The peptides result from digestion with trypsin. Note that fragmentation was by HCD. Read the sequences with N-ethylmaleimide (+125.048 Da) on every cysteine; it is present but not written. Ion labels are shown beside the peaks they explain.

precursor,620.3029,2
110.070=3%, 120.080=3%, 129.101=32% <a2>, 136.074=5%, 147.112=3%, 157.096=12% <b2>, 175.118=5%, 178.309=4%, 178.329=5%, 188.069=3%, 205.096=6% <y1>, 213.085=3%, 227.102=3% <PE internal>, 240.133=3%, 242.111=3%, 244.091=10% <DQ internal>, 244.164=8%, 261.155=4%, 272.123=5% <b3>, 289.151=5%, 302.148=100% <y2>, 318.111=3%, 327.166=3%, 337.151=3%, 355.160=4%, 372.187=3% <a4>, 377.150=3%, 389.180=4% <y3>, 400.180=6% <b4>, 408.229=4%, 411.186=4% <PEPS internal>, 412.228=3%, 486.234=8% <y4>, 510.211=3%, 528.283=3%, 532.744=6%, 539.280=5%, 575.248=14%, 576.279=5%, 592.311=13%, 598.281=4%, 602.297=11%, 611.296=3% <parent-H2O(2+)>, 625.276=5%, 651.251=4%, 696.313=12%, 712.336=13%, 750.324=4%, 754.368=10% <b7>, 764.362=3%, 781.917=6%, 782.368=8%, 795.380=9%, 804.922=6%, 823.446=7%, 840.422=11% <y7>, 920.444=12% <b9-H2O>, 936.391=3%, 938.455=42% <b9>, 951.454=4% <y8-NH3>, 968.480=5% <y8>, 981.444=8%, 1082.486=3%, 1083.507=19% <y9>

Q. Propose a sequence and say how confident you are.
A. GVDQKPEPSPW (prob. 99%)

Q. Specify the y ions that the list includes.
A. y1, y2, y3, y4, y7, y8 and y9.

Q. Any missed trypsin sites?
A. Missed sites: 0.